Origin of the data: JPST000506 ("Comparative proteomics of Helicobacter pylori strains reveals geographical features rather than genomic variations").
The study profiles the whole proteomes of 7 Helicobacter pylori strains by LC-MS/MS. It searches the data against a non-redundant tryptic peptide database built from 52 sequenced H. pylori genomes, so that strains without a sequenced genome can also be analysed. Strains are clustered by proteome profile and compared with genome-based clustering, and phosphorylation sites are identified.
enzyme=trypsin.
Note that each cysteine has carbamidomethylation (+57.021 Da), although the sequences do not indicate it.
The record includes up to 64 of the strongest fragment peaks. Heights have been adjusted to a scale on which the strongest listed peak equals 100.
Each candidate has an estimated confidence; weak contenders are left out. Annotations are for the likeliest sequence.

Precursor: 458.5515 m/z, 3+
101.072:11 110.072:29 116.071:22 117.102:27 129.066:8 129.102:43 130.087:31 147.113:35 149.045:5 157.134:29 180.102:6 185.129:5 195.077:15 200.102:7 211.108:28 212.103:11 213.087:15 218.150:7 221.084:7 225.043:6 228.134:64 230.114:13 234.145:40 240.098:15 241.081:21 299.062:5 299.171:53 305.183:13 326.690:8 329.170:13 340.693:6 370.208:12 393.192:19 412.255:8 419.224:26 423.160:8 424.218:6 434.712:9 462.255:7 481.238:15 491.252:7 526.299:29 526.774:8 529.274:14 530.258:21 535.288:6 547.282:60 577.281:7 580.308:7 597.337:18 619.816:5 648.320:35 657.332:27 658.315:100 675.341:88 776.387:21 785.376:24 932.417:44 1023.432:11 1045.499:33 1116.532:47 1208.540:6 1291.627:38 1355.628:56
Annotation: 147.113 y1 | 234.145 y2 | 462.255 y4 | 577.281 y5 | 648.320 y6 | 785.376 y7 | 393.192 y7^2 | 932.417 y8 | 1045.499 y9 | 1116.532 y10 | 129.102 y1-H2O | 130.087 y1-NH3 | 240.098 b2-H2O | 241.081 b2-NH3 | 424.218 b4-H2O | 101.072 a1 | 230.114 a2 | 110.072 immonium H
Proposed peptide: QEALM(ox)HADEVSK, probability 0.99
Molecular formula: C56H92N16O22S
Precursor mass error: +2.5 ppm
Share of listed intensity explained: 33%
Bond coverage: 9 of 11
Measured neutral mass: 1372.633 Da
Order not fixed by the main ion series: Q1-E2, E9-V10
Likely interfering peptide: VQALNATQQNSAK (3+), giving 218.150 y2 | 228.134 b2 | 299.171 b3 | 305.183 y3 | 412.255 b4 | 419.224 y4 | 526.299 b5 | 547.282 y5 | 597.337 b6 | 675.341 y6 | 776.387 y7